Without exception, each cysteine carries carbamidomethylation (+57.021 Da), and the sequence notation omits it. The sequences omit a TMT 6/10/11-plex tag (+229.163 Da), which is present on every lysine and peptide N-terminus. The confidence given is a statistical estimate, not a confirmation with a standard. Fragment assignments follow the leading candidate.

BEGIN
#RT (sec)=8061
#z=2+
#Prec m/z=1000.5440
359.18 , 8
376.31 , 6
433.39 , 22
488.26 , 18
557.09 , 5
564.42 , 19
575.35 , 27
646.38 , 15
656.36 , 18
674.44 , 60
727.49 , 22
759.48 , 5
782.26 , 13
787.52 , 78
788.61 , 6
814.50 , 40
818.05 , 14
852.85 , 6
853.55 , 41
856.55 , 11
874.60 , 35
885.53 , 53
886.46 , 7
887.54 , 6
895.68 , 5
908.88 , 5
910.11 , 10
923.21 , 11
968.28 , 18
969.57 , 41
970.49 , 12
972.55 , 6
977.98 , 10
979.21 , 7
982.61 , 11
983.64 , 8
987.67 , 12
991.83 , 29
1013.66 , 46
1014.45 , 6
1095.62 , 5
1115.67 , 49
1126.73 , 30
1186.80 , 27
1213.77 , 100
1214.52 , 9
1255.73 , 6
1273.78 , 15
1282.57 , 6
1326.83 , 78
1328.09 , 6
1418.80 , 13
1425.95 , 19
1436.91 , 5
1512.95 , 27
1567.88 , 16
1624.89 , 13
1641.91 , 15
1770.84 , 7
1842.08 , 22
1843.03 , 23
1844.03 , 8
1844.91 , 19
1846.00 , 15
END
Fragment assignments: 376.31 = y(1)+; 433.39 = y(2)+; 564.42 = y(3)+; 727.49 = y(4)+; 814.50 = y(5)+; 885.53 = y(6)+; 1013.66 = y(7)+; 1126.73 = y(8)+; 1213.77 = y(9)+; 1326.83 = y(10)+; 1425.95 = y(11)+; 1512.95 = y(12)+; 1641.91 = y(13)+; 359.18 = b(1)+; 488.26 = b(2)+; 575.35 = b(3)+; 674.44 = b(4)+; 787.52 = b(5)+; 874.60 = b(6)+; 987.67 = b(7)+; 1115.67 = b(8)+; 1186.80 = b(9)+; 1273.78 = b(10)+; 1436.91 = b(11)+; 1567.88 = b(12)+; 1624.89 = b(13)+; 656.36 = b(4)-H2O+; 856.55 = b(6)-H2O+; 969.57 = b(7)-H2O+; 1255.73 = b(10)-H2O+; 1418.80 = b(11)-H2O+; 646.38 = a(4)+; 759.48 = a(5)+; 991.83 = prec-H2O++; 788.61 = b(5)+ isotope; 886.46 = y(6)+ isotope; 970.49 = b(7)-H2O+ isotope
Possible identities:
  EESVISLQASYMGK (prob. 99%)
Mods: only the fixed ones | Chemical formula: C82[13C]8H148N18[15N]2O28S | Calculated monoisotopic mass: 1999.0702 Da | Precursor mass error: +1.6 ppm | Source protein: Nesprin-2 (SYNE2, Q8WXH0) | Species: Homo sapiens

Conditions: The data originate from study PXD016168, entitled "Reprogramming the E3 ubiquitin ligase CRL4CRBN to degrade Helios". The sample was taken from Homo sapiens. Sample details: run type: fraction series; strain: Jurkat; material: cells; health: T-cell acute lymphoblastic leukemia cell line; time: 4 hours; tmt channels: vehicle (DMSO) x3, ALV1 1 µM, ALV2 1 µM; fraction: 12. Proteolysis: trypsin. Instrument = Orbitrap Fusion Lumos; fragmentation = CID. Expect fragment mass errors of up to 0.5 m/z.